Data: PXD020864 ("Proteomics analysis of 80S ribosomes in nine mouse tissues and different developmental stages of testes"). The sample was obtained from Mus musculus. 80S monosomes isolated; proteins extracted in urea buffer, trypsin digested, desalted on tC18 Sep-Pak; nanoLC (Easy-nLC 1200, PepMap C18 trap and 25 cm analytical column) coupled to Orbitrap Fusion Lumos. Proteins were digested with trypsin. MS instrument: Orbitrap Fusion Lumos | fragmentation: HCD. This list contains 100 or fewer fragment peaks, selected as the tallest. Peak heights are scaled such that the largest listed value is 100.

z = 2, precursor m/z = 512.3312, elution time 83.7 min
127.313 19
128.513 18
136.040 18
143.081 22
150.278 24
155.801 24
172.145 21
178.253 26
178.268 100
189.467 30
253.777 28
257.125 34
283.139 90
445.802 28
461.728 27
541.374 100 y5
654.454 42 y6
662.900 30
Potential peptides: {"LQQLPALIK": 0.90}
Modified residues: none; Elemental formula: C48H86N12O12; Precursor error: -0.9 ppm; Backbone bonds with an ion: 2 of 8; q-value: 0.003; Protein match: Coiled-coil domain-containing protein 87 (Ccdc87, Q8CDL9); Location: 706-714; Neutral mass: 1022.648 Da